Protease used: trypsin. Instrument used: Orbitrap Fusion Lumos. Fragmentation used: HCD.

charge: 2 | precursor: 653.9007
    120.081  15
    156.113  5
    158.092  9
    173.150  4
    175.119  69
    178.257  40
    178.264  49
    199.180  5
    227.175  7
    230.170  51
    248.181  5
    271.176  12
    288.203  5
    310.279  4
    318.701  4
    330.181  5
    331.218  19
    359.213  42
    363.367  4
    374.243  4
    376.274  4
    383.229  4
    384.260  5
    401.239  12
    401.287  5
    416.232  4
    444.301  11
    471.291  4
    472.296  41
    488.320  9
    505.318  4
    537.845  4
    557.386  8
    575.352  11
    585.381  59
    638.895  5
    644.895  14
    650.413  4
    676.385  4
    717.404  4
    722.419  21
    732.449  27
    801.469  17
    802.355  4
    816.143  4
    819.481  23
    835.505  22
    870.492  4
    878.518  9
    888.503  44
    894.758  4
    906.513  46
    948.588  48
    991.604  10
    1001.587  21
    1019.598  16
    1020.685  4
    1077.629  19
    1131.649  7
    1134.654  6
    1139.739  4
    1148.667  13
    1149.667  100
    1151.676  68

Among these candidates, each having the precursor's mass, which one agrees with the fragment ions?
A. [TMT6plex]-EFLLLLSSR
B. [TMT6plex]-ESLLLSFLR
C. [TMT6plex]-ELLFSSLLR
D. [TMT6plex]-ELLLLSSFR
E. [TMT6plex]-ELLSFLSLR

[TMT6plex]-ELLFSSLLR, option C. Series b and y, matched ions: 5 for A, 5 for B, 15 for C, 7 for D and 11 for E.

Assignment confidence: 99%
Annotation: 175.119 y1 | 585.381 b3 | 230.170 tag ion | 948.588 y8 | 906.513 b6 | 888.503 b6-H2O | 359.213 b1 | 472.296 b2 | 732.449 b4 | 819.481 b5 | 835.505 y7 | 722.419 y6 | 1001.587 b7-H2O | 331.218 a1 | 801.469 b5-H2O | 1019.598 b7 | 120.081 imm(F) | 644.895 prec-H2O++ | 401.239 internal SSLL | 271.176 y2-NH3 | 575.352 y5 | 444.301 a2 | 991.604 a7 | 878.518 a6 | 158.092 y1-NH3 | 488.320 y4 | 557.386 a3 | 227.175 internal LL | 199.180 internal LL-CO | 384.260 y3-NH3 | 401.287 y3 | 288.203 y2 | 374.243 internal LLF | 471.291 y4-NH3